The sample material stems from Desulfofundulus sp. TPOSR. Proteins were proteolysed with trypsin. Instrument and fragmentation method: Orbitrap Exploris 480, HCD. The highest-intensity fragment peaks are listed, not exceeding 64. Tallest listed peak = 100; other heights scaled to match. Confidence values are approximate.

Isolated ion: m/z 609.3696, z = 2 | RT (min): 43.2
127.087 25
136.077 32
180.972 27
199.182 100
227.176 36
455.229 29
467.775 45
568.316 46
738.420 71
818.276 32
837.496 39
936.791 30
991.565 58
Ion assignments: 199.182 [a(2)] | 738.420 [y(7)] | 991.565 [y(10)] | 568.316 [y(5)] | 467.775 [y(9)++] | 837.496 [y(8)] | 227.176 [b(2)] | 455.229 [y(4)]
Peptide call: IIGPVGLLIGEH [confident, 99%]
Modifications: none
Molecular formula: C57H96N14O15
Calculated monoisotopic mass: 1216.7180 Da
Bond coverage: 6 of 11
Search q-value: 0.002
Cleavage: one end was not made by the enzyme
Residues whose order the peaks leave open: G6-L7, I9-H12